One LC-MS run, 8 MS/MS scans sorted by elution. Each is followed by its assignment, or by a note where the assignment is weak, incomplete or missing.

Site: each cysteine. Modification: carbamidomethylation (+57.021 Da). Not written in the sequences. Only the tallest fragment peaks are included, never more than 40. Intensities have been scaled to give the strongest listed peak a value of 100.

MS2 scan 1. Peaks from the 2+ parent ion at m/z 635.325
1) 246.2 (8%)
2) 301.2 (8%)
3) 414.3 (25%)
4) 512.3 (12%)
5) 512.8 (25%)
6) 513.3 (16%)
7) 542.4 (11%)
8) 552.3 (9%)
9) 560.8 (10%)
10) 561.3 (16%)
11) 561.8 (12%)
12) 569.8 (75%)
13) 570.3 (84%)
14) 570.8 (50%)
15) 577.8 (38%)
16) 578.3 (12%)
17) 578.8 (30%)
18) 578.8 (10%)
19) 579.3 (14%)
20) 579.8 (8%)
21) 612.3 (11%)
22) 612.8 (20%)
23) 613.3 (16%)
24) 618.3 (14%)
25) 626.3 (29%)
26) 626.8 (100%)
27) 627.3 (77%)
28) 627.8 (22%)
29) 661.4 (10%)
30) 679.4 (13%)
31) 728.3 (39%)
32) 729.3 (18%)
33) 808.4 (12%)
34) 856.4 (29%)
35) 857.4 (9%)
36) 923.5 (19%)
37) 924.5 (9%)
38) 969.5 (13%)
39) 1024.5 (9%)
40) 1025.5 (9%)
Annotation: 246.2 = y2 +NL | 728.3 = y6 | 856.4 = y7 +K | 969.5 = y8 +I | 577.8 = y10^2 +GK | 301.2 = b3 +DGK | 414.3 = b4 +I | 542.4 = b5 +K | 679.4 = b6 +H | 808.4 = b7 +E | 923.5 = b8 +D | 1024.5 = b9 +T | 512.8 = b9^2 | 569.8 = b10^2 +N | 661.4 = b6-H2O | 626.3 = parent-H2O^2 | 729.3 = y6 13C | 857.4 = y7 13C | 924.5 = b8 13C
Putative IDs:
  DGKIKHEDTNL 85%
  DGKLKHEDTNL 15%
Molecular formula: C53H88N16O20 | Matched intensity: 42% | Bond coverage: 9 of 10 | Stretches of unproven order: G2-K3

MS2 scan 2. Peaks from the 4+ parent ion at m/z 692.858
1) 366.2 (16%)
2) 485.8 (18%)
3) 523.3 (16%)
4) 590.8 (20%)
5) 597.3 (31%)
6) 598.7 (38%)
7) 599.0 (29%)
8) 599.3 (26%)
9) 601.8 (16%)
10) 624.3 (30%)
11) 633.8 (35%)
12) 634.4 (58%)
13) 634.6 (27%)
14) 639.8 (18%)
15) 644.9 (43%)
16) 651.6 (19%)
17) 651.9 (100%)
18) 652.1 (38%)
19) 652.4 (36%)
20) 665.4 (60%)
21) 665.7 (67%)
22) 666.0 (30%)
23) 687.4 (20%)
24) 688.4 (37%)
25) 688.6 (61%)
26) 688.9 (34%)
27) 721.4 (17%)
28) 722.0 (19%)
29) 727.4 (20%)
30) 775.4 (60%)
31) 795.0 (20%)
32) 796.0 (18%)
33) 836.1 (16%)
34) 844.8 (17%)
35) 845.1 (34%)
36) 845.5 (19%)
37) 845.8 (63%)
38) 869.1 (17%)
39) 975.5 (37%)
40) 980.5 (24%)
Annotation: 775.4 = y7 | 975.5 = y9 +AE | 601.8 = y11^2 +VK | 666.0 = y12^2 +K | 795.0 = y15^2 +SGN | 980.5 = y19^2 | 624.3 = b5 | 590.8 = b11^2 | 634.4 = b12^2 +S | 523.3 = b15^3 +GNK | 599.0 = b17^3 +VK | 366.2 = y3 or b3 | 845.1 = y24^3 or b24^3 | 688.6 = parent-H2O^4
Putative IDs:
  HVEEEGKGKDASGNKVKAEPAKIEAF 90%
Molecular formula: C120H194N34O41 | Matched intensity: 35% | Bond coverage: 8 of 25 | Stretches of unproven order: H1-E5, G6-K7, G8-A11, G13-N14, V16-K17, A18-E19, P20-F26

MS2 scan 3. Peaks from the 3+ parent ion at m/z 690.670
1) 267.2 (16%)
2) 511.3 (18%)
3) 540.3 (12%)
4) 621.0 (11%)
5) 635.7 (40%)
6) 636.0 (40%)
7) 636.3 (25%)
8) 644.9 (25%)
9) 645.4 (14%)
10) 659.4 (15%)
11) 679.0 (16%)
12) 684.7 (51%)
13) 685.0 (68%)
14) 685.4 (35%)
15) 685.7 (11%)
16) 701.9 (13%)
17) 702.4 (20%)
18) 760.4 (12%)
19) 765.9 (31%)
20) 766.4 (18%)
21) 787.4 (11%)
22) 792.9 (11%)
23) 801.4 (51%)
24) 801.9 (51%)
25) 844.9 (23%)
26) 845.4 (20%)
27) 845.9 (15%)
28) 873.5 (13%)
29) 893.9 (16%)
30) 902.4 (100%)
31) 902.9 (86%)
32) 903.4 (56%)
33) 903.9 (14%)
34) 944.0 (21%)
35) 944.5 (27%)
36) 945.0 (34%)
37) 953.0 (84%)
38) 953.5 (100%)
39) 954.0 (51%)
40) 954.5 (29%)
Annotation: 267.2 = y2 +TF | 540.3 = y5 +ASD | 659.4 = b6 | 760.4 = b7 +T | 873.5 = b8 +I | 644.9 = b12^2 | 701.9 = b13^2 +N | 765.9 = b14^2 +Q | 511.3 = b14^3 | 801.4 = b15^2 +A | 844.9 = b16^2 +S | 902.4 = b17^2 +D | 953.5 = b18^2 +T | 944.0 = b18-H2O^2 | 636.0 = b18^3 or b12-H2O^2 | 685.0 = parent-H2O^3
Putative IDs:
  AKTTQETIDKTANQASDTF 99%
Molecular formula: C86H140N24O35 | Matched intensity: 43% | Bond coverage: 10 of 18 | Stretches of unproven order: A1-E6, D9-A12

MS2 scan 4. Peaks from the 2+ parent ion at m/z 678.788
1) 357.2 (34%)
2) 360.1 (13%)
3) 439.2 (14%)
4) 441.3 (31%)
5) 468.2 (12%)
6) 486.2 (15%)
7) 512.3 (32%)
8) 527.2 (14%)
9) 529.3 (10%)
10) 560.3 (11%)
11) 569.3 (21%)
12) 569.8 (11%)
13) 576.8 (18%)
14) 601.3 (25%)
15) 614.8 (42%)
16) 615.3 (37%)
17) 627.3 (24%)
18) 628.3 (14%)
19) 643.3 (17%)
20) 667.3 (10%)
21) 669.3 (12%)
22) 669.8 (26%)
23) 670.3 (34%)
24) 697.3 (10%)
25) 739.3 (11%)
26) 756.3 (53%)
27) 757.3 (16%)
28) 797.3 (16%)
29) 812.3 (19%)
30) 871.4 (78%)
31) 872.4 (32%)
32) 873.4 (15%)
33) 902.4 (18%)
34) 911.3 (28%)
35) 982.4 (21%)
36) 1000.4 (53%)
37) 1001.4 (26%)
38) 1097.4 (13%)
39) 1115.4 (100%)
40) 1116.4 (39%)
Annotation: 441.3 = y3 +HVW | 512.3 = y4 +A | 627.3 = y5 +D | 756.3 = y6 +E | 871.4 = y7 +D | 1000.4 = y8 +E | 1115.4 = y9 +D | 614.8 = y10^2 +L | 643.3 = y11^2 +G | 357.2 = b4 | 486.2 = b5 +E | 601.3 = b6 +D | 527.2 = b10^2 | 576.8 = b11^2 +V | 982.4 = y8-H2O | 1097.4 = y9-H2O | 468.2 = b5-H2O | 669.8 = parent-H2O^2 | 757.3 = y6 13C | 872.4 = y7 13C | 1001.4 = y8 13C | 1116.4 = y9 13C
Putative IDs:
  AGLDEDEDAHVW 99%
Molecular formula: C58H81N15O23 | Matched intensity: 70% | Bond coverage: 11 of 11 | Stretches of unproven order: none

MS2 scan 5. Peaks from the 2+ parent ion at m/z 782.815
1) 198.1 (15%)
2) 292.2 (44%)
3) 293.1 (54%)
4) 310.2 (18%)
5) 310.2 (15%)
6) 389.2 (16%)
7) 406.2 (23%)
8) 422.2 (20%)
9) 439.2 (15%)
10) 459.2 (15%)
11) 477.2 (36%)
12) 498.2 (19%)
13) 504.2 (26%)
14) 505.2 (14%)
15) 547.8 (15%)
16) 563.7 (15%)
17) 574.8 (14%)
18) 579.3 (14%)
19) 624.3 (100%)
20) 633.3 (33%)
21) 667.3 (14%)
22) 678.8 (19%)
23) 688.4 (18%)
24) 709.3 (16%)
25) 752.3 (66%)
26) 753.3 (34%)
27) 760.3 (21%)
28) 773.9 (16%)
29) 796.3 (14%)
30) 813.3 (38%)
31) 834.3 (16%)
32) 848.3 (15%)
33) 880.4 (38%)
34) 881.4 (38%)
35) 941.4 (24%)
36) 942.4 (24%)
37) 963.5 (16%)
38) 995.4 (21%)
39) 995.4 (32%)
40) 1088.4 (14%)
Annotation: 310.2 = y2 +QY | 439.2 = y3 +E | 813.3 = y6 +QDM | 941.4 = y7 +Q | 1088.4 = y8 +F | 406.2 = b3 +FEE | 477.2 = b4 +A | 624.3 = b5 +F | 752.3 = b6 +Q | 880.4 = b7 +Q | 995.4 = b8 +D | 292.2 = y2-H2O | 293.1 = y2-NH3 | 422.2 = y3-NH3 | 667.3 = y5-H2O | 796.3 = y6-NH3 | 389.2 = b3-NH3 | 459.2 = b4-H2O | 773.9 = parent-H2O^2 | 753.3 = b6 13C
Putative IDs:
  FEEAFQQDMEQY 99%
Molecular formula: C69H93N15O25S | Matched intensity: 62% | Bond coverage: 8 of 11 | Stretches of unproven order: F1-E3, Q11-Y12

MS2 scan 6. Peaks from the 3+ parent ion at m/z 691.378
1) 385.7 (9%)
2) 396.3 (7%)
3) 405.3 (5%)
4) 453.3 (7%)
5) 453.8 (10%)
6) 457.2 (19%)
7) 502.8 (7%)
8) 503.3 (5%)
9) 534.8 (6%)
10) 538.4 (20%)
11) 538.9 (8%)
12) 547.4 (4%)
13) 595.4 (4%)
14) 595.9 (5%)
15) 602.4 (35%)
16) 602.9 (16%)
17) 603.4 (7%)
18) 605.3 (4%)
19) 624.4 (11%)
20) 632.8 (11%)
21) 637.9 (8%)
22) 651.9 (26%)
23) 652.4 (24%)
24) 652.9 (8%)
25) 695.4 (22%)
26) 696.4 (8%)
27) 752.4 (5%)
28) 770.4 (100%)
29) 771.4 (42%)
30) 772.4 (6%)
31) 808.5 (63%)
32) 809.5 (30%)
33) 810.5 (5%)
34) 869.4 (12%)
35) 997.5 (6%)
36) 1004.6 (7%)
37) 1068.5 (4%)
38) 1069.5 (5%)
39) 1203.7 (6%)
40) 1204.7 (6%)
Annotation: 457.2 = y4 | 770.4 = y7 +PTD | 385.7 = y7^2 | 869.4 = y8 +V | 997.5 = y9 +Q | 1068.5 = y10 +A | 534.8 = y10^2 | 632.8 = y12^2 +PV | 624.4 = b6 | 695.4 = b7 +A | 453.3 = b9^2 +LP | 1004.6 = b10 +V | 502.8 = b10^2 | 538.4 = b11^2 +A | 1203.7 = b12 +Q | 602.4 = b12^2 | 651.9 = b13^2 +V | 752.4 = y7-H2O | 808.5 = b8 or b16^2 | 696.4 = b7 13C | 771.4 = y7 13C
Putative IDs:
  LRAPSVALPVAQVPTDPGHF 90%
Molecular formula: C95H150N26O26 | Matched intensity: 72% | Bond coverage: 9 of 19 | Stretches of unproven order: L1-V6, P14-D16, P17-F20

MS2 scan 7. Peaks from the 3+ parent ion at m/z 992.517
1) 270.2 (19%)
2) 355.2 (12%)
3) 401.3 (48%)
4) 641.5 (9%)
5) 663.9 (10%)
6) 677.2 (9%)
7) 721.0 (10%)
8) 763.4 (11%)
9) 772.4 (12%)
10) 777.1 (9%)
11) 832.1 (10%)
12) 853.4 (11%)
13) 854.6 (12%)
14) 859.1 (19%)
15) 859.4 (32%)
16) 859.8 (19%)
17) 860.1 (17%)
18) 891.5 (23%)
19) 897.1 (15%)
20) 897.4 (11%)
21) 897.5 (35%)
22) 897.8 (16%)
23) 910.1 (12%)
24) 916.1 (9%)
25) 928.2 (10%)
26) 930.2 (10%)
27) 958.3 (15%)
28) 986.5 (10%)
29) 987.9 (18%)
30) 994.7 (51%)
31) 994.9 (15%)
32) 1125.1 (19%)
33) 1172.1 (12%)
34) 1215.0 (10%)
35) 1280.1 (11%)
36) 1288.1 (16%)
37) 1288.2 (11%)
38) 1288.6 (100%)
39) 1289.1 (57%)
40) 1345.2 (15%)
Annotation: 1125.1 = y21^2 | 1288.6 = y24^2 +PTE | 859.4 = y24^3 | 1345.2 = y25^2 +L | 897.1 = y25^3 | 930.2 = y26^3 +V | 401.3 = b4 | 916.1 = y17-H2O^2 | 270.2 = b3-H2O
Putative IDs:
  STVLPTEGTLQENVSEASKEVSEKAKTL 60%

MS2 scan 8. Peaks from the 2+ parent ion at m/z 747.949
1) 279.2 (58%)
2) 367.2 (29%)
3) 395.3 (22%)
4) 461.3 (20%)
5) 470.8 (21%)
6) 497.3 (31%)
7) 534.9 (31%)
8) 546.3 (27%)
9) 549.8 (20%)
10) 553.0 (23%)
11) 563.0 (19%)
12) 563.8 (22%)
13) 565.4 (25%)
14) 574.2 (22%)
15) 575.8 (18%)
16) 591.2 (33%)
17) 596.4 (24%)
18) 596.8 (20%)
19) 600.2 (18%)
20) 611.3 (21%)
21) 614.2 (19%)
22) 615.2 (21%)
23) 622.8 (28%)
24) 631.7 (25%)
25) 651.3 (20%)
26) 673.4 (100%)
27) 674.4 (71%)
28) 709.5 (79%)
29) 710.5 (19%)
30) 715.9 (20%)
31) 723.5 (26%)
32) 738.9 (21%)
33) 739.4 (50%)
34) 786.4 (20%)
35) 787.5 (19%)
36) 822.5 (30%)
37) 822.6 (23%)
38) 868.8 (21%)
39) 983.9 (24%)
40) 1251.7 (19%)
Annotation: 279.2 = y2 +PY | 673.4 = y6 | 786.4 = y7 +L | 497.3 = b6 | 596.4 = b7 +V | 709.5 = b8 +I | 822.5 = b9 +L | 461.3 = y4-H2O | 739.4 = parent-H2O^2 | 710.5 = b8 13C
Putative IDs:
  VVGGLAVILPPLSPY 90%
Molecular formula: C73H119N15O18 | Matched intensity: 37% | Bond coverage: 5 of 14 | Stretches of unproven order: V1-A6, P10-S13, P14-Y15

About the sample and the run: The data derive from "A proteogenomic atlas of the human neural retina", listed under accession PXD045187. Organism(s): Homo sapiens. Conditions of this sample: material: neural retina; clinical group: healthy (no visual impairment). Enzymatic digestion was performed using chymotrypsin. What were the spectra measured on? timsTOF Pro 2. Expect fragment mass errors of up to 0.5 m/z.